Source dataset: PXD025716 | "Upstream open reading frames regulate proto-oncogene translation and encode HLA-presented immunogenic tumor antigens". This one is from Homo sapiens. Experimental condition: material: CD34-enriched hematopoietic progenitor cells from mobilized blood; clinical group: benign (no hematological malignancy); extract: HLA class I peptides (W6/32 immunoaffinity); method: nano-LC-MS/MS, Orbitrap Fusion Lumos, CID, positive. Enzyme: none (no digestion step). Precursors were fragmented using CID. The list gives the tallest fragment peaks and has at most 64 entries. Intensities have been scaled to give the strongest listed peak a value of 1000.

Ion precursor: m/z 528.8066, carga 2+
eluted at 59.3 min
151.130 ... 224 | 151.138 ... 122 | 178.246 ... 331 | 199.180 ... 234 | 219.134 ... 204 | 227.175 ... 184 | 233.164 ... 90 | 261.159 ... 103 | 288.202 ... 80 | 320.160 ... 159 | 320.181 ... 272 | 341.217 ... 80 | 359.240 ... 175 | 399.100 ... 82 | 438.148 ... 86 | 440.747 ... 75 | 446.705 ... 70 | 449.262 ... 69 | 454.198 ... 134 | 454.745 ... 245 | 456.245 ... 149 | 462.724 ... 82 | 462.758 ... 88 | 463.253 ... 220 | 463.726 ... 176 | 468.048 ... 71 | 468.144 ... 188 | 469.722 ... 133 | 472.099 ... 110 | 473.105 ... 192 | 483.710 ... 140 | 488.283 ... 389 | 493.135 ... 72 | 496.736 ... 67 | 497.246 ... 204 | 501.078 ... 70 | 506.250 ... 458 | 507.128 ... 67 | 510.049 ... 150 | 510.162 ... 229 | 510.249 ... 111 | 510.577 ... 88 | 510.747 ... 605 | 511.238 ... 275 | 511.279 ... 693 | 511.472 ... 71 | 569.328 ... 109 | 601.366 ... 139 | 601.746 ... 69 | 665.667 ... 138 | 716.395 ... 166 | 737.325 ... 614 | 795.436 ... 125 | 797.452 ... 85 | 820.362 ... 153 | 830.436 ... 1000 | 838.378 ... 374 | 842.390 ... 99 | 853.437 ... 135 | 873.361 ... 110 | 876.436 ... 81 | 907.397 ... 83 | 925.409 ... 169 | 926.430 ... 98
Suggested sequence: LLNDLEARL (very strong, 99%)
Calculated monoisotopic mass: 1055.5975 Da | Explained intensity: 27% | Backbone bonds with an ion: 7 of 8 | From protein: Rab11 family-interacting protein 4 (RAB11FIP4, Q86YS3) | Protein positions: 283-291 | Neutral mass: 1055.599 Da
What each peak is:
151.130 ... 224 ? | 151.138 ... 122 ? | 178.246 ... 331 ? | 199.180 ... 234 a(2) | 219.134 ... 204 ? | 227.175 ... 184 b(2) | 233.164 ... 90 ? | 261.159 ... 103 ? | 288.202 ... 80 y(2) | 320.160 ... 159 ? | 320.181 ... 272 ? | 341.217 ... 80 b(3) | 359.240 ... 175 y(3) | 399.100 ... 82 ? | 438.148 ... 86 ? | 440.747 ... 75 ? | 446.705 ... 70 ? | 449.262 ... 69 ? | 454.198 ... 134 ? | 454.745 ... 245 b(8)-NH3²⁺ | 456.245 ... 149 b(4) | 462.724 ... 82 ? | 462.758 ... 88 ? | 463.253 ... 220 b(8)²⁺ | 463.726 ... 176 ? | 468.048 ... 71 ? | 468.144 ... 188 ? | 469.722 ... 133 ? | 472.099 ... 110 ? | 473.105 ... 192 ? | 483.710 ... 140 ? | 488.283 ... 389 y(4) | 493.135 ... 72 ? | 496.736 ... 67 ? | 497.246 ... 204 ? | 501.078 ... 70 ? | 506.250 ... 458 ? | 507.128 ... 67 ? | 510.049 ... 150 ? | 510.162 ... 229 ? | 510.249 ... 111 ? | 510.577 ... 88 ? | 510.747 ... 605 ? | 511.238 ... 275 ? | 511.279 ... 693 ? | 511.472 ... 71 ? | 569.328 ... 109 b(5) | 601.366 ... 139 y(5) | 601.746 ... 69 ? | 665.667 ... 138 ? | 716.395 ... 166 y(6) | 737.325 ... 614 ? | 795.436 ... 125 ? | 797.452 ... 85 ? | 820.362 ... 153 ? | 830.436 ... 1000 y(7) | 838.378 ... 374 ? | 842.390 ... 99 ? | 853.437 ... 135 ? | 873.361 ... 110 ? | 876.436 ... 81 ? | 907.397 ... 83 ? | 925.409 ... 169 ? | 926.430 ... 98 ?